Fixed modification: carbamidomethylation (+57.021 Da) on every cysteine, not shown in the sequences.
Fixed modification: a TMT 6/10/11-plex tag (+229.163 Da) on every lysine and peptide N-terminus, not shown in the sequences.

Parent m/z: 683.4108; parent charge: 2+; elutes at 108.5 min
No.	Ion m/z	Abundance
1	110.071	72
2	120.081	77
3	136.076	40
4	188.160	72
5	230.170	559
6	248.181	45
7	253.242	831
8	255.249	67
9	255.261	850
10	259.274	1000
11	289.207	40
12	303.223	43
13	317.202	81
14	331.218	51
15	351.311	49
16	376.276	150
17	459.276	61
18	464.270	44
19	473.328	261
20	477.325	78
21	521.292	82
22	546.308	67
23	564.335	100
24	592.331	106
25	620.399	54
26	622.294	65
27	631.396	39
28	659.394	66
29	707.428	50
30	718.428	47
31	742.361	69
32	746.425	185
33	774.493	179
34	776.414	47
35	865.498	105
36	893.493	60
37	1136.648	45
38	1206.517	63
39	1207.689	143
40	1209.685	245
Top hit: TQSLSFPK
Estimated confidence: 0.99
Alternatives: none
Mods: only the fixed ones
Elemental formula: C57[13C]8H106N12[15N]2O17
Theoretical neutral mass: 1364.8069 Da
Precursor mass error: +0.1 ppm
Matched intensity: 30%
Backbone bonds with an ion: 7 of 7
Precursor neutral mass: 1364.807 Da
Fragment annotation: imm(F) at 120.081, tag ion at 230.170, a1 at 303.223, b1 at 331.218, y1 at 376.276, b2 at 459.276, y2 at 473.328, b3 at 546.308, y3 at 620.399, a4 at 631.396, b4 at 659.394, y4 at 707.428, a5 at 718.428, b5 at 746.425, a6 at 865.498, b6 at 893.493

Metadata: This one is from Mytilus galloprovincialis. Sample conditions: run type: fraction series; material: gills; mixed conditions: control, solvent control (acetone) and TDCPP 10 µg/L at 7 and 28 days; extract: high pH reversed-phase peptide fraction; fraction: fraction 7. Digestion protease: trypsin. The data come from LTQ Orbitrap Elite.